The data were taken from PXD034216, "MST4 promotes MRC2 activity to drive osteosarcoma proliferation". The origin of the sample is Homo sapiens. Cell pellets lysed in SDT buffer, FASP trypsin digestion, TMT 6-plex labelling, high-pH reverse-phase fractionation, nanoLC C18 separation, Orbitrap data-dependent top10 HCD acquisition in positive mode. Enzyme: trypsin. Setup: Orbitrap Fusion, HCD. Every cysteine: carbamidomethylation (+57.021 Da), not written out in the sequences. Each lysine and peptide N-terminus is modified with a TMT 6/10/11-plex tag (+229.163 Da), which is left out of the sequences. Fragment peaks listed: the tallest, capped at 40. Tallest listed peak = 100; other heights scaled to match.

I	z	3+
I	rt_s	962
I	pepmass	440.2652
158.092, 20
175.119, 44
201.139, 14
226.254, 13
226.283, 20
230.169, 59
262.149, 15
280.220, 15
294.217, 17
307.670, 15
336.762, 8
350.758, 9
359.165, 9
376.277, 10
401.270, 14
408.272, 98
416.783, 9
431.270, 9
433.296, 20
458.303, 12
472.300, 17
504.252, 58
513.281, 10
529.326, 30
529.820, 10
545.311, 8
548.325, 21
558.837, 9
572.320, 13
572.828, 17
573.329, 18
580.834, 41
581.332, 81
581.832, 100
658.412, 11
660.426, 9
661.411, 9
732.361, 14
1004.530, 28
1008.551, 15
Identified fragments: y1 175.12; y2 262.15; y4 504.25; y6 732.36; b1++ 294.22; b2++ 350.76; b3++ 408.27; b4++ 472.30; b5++ 529.33; y1-NH3 158.09; y3-NH3 359.17; whole tag 230.17
Putative peptide: KLN[Deamidated]QNSR
Confidence: likely
Runners-up: KVEQNSR - long shot
Observed mass: 1317.774 Da